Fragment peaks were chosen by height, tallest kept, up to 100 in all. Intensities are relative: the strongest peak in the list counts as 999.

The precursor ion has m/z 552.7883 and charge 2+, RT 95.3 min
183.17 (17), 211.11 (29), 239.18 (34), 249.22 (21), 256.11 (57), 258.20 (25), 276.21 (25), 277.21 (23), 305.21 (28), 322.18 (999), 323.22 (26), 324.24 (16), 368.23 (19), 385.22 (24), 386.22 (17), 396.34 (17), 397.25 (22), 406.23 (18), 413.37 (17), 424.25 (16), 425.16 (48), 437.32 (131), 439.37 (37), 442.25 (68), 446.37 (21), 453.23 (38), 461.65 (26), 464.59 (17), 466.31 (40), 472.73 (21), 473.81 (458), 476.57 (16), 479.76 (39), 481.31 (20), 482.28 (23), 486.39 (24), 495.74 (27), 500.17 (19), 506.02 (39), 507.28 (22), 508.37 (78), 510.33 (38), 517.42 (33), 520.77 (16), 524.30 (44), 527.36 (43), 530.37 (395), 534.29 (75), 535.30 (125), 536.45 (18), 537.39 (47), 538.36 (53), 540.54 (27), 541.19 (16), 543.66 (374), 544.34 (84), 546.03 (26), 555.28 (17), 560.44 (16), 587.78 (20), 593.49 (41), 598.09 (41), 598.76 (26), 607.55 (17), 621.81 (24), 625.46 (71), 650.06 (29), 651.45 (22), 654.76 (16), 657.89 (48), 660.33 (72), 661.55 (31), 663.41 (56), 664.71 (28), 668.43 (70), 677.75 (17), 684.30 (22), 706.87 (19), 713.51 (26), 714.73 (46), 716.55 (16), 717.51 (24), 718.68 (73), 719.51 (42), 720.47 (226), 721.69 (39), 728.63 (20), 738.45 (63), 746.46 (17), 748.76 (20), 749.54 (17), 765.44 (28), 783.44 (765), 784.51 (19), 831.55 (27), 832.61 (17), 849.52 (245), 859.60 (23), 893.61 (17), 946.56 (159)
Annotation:
| m/z | ion |
|---|---|
| 322.18 | y(2)+ |
| 437.32 | y(3)+ |
| 663.41 | y(5)+ |
| 720.47 | y(6)+ |
| 849.52 | y(7)+ |
| 946.56 | y(8)+ |
| 473.81 | y(8)++ |
| 256.11 | b(2)+ |
| 385.22 | b(3)+ |
| 442.25 | b(4)+ |
| 668.43 | b(6)+ |
| 783.44 | b(7)+ |
| 305.21 | y(2)-NH3+ |
| 831.55 | y(7)-H2O+ |
| 537.39 | b(5)-H2O+ |
| 765.44 | b(7)-H2O+ |
| 527.36 | a(5)+ |
| 543.66 | p-H2O++ |
| 784.51 | b(7)+ iso1 |
| 832.61 | y(7)-H2O+ iso1 |
Top hit: [Carbamidomethyl]-TPEGLLDFR
How sure: leaning, 80%

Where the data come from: The sample material stems from Bacillus subtilis subsp. subtilis str. 168. Peptides were produced with trypsin as the protease. The data were collected using CID fragmentation. Fragment masses are of low resolution, good to about 0.5 m/z.